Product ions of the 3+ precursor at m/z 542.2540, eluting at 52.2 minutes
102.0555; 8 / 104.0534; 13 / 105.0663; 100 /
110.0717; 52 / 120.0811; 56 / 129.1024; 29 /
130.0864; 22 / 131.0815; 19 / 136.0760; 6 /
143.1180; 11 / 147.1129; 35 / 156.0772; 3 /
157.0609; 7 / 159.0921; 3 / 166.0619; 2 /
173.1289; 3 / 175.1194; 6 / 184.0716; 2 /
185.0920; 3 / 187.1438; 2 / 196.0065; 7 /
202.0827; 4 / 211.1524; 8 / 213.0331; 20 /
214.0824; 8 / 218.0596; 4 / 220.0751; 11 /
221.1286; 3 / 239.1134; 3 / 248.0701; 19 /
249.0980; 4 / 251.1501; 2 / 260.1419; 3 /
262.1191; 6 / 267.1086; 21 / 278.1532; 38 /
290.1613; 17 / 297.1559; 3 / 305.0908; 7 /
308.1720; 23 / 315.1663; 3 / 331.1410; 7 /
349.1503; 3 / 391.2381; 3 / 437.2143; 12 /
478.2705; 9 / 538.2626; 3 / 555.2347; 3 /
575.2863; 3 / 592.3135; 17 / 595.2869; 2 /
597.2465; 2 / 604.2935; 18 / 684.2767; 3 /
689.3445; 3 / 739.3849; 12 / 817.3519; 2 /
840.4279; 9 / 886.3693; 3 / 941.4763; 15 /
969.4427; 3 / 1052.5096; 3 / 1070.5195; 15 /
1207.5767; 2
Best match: SC[Carbamidomethyl]GIHETTFNSIMK, 99%
Modified residues: carbamidomethylation on C2
Monoisotopic mass: 1623.7385 Da
Error: +1.0 ppm
Explained intensity: 68%
Backbone bonds with an ion: 12 of 13
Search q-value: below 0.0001
Measured neutral mass: 1623.740 Da
Peptide ends: one end was not made by the enzyme
Stretches of unproven order: S1-C2
Annotation:
147.11: y1
278.15: y2
391.24: y3
478.27: y4
592.31: y5
739.38: y6
840.43: y7
941.48: y8
1070.52: y9
1207.58: y10
604.29: y10 2+
689.34: y12 2+
248.07: b2
305.09: b3
555.23: b5
684.28: b6
886.37: b8
129.10: y1-H2O
130.09: y1-NH3
260.14: y2-H2O
575.29: y5-NH3
1052.51: y9-H2O
595.29: y10-H2O 2+
220.08: a2
184.07: internal NS-H2O
202.08: internal NS
218.06: internal C[Carbamidomethyl]G
239.11: internal HE-CO
249.10: internal HE-H2O
251.15: internal IH
262.12: internal FN
267.11: internal HE
297.16: internal NSI-H2O
308.17: internal GIH
315.17: internal NSI
331.14: internal C[Carbamidomethyl]GI
349.15: internal FNS
437.21: internal GIHE
102.06: immonium E
104.05: immonium M
110.07: immonium H
120.08: immonium F

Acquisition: Material from Homo sapiens was analysed. Label-free quantitative proteomics of microvessels isolated from human brain samples to measure drug-metabolizing enzymes, transporters and other proteins for use in physiologically based pharmacokinetic models. The samples are individual donor brains. Sample details: material: brain microvessels; extract: tryptic peptides (FASP). The protease here was trypsin. The mass spectrometer used was Q Exactive HF, with HCD as the fragmentation method.